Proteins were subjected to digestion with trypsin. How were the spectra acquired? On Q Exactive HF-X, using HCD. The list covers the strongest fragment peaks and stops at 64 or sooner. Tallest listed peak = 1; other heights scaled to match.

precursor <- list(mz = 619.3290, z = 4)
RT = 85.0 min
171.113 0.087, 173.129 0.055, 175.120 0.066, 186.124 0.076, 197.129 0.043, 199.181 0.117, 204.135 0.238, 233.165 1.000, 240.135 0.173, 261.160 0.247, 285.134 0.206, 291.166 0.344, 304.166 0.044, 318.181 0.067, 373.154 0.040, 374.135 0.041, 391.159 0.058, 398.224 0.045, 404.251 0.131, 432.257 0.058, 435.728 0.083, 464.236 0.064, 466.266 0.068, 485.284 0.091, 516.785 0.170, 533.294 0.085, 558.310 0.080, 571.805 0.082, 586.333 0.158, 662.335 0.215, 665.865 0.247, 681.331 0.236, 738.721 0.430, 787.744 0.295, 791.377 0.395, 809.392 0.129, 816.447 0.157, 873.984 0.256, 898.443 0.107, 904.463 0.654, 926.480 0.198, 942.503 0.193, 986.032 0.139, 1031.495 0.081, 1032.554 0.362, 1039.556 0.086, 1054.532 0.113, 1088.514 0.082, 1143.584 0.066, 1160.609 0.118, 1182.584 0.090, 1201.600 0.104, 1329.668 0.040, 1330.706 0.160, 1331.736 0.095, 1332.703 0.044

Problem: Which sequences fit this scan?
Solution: LFNESHGIFVGLQKIEEELSGK
Reliability: secure, 99%

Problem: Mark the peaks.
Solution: 204.135 (y2) | 291.166 (y3) | 404.251 (y4) | 533.294 (y5) | 662.335 (y6) | 791.377 (y7) | 904.463 (y8) | 1032.554 (y9) | 516.785 (y9^2) | 1160.609 (y10) | 665.865 (y12^2) | 873.984 (y16^2) | 986.032 (y18^2) | 738.721 (y20^3) | 787.744 (y21^3) | 261.160 (b2) | 898.443 (b8) | 1201.600 (b11) | 186.124 (y2-H2O) | 1143.584 (y10-NH3) | 571.805 (y10-H2O^2) | 233.165 (a2) | 171.113 (internal-GI) | 304.166 (internal-FVG) | 318.181 (internal-GIF) | 391.159 (internal-FNE)

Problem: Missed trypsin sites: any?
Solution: 1, namely after K14.

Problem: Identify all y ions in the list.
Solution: y2, y3, y4, y5, y6, y7, y8, y9, y10, y12, y16, y18, y20 and y21.

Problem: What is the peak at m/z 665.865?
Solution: Assignment for m/z 665.865: y12^2, i.e. the last 12 residues (GLQKIEEELSGK), charge 2+.